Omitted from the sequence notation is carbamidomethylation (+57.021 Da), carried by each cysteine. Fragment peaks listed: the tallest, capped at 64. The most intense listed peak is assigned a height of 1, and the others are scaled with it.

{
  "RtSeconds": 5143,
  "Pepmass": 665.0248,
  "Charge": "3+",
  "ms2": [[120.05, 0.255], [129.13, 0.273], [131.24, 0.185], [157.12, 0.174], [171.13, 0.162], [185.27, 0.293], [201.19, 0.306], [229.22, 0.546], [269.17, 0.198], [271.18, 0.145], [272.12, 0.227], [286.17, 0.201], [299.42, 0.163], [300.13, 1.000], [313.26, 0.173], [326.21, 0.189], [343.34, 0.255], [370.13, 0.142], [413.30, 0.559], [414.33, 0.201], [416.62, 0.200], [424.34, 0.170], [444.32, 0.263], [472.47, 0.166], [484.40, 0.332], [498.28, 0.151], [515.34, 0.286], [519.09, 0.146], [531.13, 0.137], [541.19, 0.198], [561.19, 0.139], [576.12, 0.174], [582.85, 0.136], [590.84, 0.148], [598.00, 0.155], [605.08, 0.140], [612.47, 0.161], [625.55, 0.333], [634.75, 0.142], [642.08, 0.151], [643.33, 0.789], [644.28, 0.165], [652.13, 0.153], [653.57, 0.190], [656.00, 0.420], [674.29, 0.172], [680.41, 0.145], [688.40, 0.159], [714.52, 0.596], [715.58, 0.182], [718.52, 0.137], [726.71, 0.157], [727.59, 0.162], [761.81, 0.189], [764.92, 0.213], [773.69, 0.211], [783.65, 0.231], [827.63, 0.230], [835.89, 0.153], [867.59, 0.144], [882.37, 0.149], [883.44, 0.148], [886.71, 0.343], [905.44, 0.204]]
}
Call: (carb)-AGGALAGAAIGGAGGAIAGAATAPR
Estimated probability: 0.90
Modifications: carbamylation on the N-terminus | Chemical formula: C83H141N29O28 | Bond coverage: 13 of 24 | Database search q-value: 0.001 | Taxon: Methylorubrum extorquens | Observed mass: 1992.053 Da
Ion assignments:
a3: 201.19
b3: 229.22
y2: 272.12
b4: 300.13
y3: 343.34
b5: 413.30
b5+i: 414.33
y4: 444.32
b6: 484.40
y5: 515.34
b8: 612.47
y7: 643.33
y7+i: 644.28
y16²⁺: 656.00
y8: 714.52
y8+i: 715.58
y9: 827.63

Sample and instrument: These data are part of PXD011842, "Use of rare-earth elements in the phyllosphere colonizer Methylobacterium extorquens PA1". The specimen is from Methylorubrum extorquens PA1. Sample details: strain: PA1; material: bacterial cells. Proteins were digested with trypsin. Instrument used: Orbitrap Fusion. Fragmentation used: HCD. MS2 resolution: low (0.5 m/z tolerance).